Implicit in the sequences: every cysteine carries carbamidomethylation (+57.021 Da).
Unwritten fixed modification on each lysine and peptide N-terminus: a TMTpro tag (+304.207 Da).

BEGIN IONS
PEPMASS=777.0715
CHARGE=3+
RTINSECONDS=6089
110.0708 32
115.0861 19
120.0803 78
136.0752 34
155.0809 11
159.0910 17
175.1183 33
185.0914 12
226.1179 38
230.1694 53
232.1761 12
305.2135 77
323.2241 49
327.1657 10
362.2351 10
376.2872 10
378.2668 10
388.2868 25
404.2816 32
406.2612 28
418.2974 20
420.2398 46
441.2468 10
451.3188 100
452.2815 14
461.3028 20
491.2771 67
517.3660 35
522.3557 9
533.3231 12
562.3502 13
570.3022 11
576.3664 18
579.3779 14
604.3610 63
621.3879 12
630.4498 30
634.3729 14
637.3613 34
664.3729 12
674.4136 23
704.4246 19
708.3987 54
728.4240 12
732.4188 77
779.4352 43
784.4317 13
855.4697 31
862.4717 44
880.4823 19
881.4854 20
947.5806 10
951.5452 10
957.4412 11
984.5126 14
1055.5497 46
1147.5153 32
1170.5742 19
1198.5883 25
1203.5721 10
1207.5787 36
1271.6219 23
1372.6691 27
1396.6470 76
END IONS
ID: DALQPQTTDAEATIFFTR
Confidence: 0.99
Elemental formula: C97[13C]7H162N24[15N]2O34; Mass error: +0.2 ppm; Share of listed intensity explained: 37%; Cleavages seen: 13 of 17; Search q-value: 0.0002; Protein: Phosphatidylinositol 4-phosphate 3-kinase C2 domain-containing subunit alpha (Pik3c2a, Q61194); Order not shown by the fragments: P5-Q6, T13-I14, F15-T17
Peaks accounted for:
mz,ion
175.1183,y1
570.3022,y4
784.4317,y6
855.4697,y7
984.5126,y8
1055.5497,y9
1170.5742,y10
1271.6219,y11
1372.6691,y12
420.2398,b1
491.2771,b2
604.3610,b3
732.4188,b4
576.3664,a3
704.4246,a4
327.1657,int. PQT
120.0803,imm F
305.2135,cleaved tag

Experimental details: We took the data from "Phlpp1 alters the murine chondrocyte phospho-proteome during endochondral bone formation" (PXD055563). Origin (species): Mus musculus. Conditions of this sample: material: chondrocytes; extract: total protein (unenriched); fraction: 10. Cleavage enzyme: trypsin. Spectrometer: Orbitrap Fusion Lumos.